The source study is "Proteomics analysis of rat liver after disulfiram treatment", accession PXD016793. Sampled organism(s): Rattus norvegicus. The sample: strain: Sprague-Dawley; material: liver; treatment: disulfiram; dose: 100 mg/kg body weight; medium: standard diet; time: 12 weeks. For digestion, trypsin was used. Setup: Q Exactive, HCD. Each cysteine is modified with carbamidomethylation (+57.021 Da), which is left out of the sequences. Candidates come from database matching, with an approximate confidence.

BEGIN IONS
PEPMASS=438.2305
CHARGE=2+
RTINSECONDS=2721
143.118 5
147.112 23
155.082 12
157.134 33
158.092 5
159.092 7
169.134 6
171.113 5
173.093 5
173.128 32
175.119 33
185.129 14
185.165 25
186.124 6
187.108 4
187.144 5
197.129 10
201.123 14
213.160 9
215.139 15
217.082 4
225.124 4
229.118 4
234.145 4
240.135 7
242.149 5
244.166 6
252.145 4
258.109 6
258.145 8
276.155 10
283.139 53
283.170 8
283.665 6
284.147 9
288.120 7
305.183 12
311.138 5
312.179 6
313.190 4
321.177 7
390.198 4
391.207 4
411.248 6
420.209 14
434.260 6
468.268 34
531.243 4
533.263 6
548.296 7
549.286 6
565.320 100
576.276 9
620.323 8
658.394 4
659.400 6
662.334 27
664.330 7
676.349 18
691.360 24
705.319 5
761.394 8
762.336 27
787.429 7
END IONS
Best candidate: YFPGVHR, probability 0.99
Monoisotopic mass: 874.4450 Da; Precursor error: +1.7 ppm; Source protein: Cytochrome P450 2B3 (Cyp2b3, P13107); Taxon: Rattus norvegicus; Residues the ladder does not order: Y1-F2
Peak labels: 175.119 = y(1), 312.179 = y(2), 411.248 = y(3), 468.268 = y(4), 565.320 = y(5), 311.138 = b(2), 158.092 = y(1)-NH3, 548.296 = y(5)-NH3, 391.207 = int(PGVH)
Apparently also in the isolation window: LGEWNEK/2 at m/z 438.21, with 147.112 = y(1), 171.113 = b(2), 276.155 = y(2), 390.198 = y(3), 576.276 = y(4), 705.319 = y(5), 762.336 = y(6)